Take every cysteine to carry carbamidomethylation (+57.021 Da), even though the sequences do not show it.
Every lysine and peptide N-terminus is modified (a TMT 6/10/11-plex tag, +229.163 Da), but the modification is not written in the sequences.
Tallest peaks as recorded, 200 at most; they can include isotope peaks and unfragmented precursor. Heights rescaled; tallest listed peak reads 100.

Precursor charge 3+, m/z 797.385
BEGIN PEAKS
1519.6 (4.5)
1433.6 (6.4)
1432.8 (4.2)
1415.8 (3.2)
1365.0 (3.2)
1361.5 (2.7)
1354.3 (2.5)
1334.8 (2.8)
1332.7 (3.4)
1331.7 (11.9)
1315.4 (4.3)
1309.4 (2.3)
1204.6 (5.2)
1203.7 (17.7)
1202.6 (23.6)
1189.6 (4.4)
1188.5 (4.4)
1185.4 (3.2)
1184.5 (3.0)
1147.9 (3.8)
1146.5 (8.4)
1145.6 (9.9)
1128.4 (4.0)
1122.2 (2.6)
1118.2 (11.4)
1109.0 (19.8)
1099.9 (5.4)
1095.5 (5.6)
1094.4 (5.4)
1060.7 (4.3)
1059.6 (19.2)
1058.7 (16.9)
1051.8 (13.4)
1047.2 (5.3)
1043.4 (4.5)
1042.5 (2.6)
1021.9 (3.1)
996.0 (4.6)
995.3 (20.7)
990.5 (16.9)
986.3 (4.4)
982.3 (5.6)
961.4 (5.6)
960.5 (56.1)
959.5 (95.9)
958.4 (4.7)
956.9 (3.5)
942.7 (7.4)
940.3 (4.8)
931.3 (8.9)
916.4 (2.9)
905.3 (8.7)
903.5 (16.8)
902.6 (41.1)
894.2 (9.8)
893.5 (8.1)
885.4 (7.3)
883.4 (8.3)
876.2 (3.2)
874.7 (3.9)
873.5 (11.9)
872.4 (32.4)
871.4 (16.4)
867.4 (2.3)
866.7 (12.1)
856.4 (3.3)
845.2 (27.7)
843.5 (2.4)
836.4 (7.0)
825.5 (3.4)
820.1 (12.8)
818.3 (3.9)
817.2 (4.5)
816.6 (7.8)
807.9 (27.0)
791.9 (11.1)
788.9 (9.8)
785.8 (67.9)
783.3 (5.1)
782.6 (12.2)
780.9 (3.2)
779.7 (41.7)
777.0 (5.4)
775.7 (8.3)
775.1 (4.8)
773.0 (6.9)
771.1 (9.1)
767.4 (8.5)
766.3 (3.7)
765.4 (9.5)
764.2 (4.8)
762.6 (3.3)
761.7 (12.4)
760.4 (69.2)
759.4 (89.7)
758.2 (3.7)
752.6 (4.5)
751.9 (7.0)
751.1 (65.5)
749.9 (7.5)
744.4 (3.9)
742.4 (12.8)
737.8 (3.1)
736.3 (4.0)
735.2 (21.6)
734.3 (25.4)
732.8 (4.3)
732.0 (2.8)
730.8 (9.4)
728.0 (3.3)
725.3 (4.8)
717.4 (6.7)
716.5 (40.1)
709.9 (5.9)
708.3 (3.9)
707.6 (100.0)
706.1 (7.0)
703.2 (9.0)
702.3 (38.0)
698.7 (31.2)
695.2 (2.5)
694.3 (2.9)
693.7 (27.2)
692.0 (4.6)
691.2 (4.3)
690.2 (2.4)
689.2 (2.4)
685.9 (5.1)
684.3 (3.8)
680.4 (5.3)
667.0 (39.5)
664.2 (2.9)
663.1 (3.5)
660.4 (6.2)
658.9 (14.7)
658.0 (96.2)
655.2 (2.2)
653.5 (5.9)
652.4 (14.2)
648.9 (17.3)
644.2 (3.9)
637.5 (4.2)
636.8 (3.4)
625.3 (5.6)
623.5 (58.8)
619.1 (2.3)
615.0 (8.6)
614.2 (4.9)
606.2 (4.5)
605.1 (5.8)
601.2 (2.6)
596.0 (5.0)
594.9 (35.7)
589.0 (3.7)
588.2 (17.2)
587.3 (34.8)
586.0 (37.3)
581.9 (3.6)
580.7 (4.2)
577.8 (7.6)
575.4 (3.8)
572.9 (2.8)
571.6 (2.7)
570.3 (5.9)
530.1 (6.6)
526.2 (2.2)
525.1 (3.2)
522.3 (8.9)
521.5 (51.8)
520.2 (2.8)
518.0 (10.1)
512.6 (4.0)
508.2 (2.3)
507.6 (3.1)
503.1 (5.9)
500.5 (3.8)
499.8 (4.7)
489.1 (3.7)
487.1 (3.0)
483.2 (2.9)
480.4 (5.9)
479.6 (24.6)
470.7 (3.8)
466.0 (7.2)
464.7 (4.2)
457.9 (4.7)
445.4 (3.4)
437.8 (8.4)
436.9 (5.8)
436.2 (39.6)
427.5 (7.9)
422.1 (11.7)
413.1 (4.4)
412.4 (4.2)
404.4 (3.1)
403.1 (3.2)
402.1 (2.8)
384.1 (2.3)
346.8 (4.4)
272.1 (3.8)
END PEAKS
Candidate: SSGGSEHSTEGSVSLGDGQLNR
Est. probability: 0.99
Mods: only the fixed ones | Formula: C92[13C]4H157N30[15N]O40 | Calculated monoisotopic mass: 2389.1309 Da | Cleavages seen: 16 of 21 | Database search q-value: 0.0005 | Organism: Homo sapiens | Precursor neutral mass: 2389.133 Da
Matched peaks:
- 436.2: b7++
- 479.6: b8++
- 594.9: b10++
- 623.5: b11++
- 667.0: b12++
- 684.3: y6-H2O+
- 702.3: y6+
- 703.2: y6+ iso1
- 716.5: b13++
- 734.3: b6+
- 742.4: y7-NH3+
- 759.4: y7+
- 845.2: b16++
- 871.4: b7+
- 872.4: y8+
- 873.5: y8+ iso1
- 893.5: y17++ or b17-H2O++
- 902.6: b17++
- 931.3: b18++
- 958.4: b8+
- 959.5: y9+
- 960.5: y9+ iso1
- 995.3: b19++
- 1051.8: b20++
- 1109.0: b21++
- 1145.6: y11+
- 1146.5: y11+ iso1
- 1188.5: b10+
- 1202.6: y12+
- 1203.7: y12+ iso1
- 1331.7: y13+
- 1519.6: y15+

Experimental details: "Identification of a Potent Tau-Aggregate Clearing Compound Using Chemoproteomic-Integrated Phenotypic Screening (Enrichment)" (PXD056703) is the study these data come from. The biological source of the sample is Homo sapiens. Live SH-SY5Y cells treated with probe (5 µM) ± competitor (25 µM) 30 min; lysis, CuAAC click to biotin-azide, MeOH/CHCl3 precipitation, reduction/alkylation, streptavidin enrichment, on-bead trypsin digestion, TMT labelling, fractionation; Orbitrap Fusion Lumos. Recorded for this sample: strain: SH-SY5Y; material: cell lysate; extract: streptavidin enrichment of probe-labelled proteins. Digestion: trypsin. Note that the data were acquired on Orbitrap Fusion Lumos with CID fragmentation. Expect fragment mass errors of up to 0.5 m/z.